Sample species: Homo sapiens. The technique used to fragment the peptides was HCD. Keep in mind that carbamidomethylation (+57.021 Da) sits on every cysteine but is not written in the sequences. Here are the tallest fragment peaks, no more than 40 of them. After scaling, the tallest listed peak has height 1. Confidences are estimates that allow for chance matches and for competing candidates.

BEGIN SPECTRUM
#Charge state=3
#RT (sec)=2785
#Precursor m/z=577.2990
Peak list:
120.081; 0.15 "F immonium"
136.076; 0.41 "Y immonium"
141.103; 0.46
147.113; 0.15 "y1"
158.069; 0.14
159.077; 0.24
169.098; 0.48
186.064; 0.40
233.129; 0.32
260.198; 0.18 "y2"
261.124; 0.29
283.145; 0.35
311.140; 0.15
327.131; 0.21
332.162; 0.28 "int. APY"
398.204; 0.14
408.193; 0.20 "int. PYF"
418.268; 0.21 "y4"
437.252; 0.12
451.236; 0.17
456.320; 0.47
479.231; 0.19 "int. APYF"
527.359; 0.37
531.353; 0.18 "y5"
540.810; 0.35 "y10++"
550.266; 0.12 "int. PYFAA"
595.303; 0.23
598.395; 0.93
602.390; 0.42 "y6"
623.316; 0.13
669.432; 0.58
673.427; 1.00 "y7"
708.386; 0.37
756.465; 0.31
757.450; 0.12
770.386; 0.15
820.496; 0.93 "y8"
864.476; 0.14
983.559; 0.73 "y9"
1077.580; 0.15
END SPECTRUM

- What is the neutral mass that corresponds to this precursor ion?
  Applying (m/z − 1.00728) × 3 yields 1728.875 Da.

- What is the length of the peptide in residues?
  Residues: 16.

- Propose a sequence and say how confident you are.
  1. QEYTGAPYFAAISALK | 99%

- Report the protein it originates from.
  ATP-dependent (S)-NAD(P)H-hydrate dehydratase (NAXD, Q8IW45), residues 83 to 98.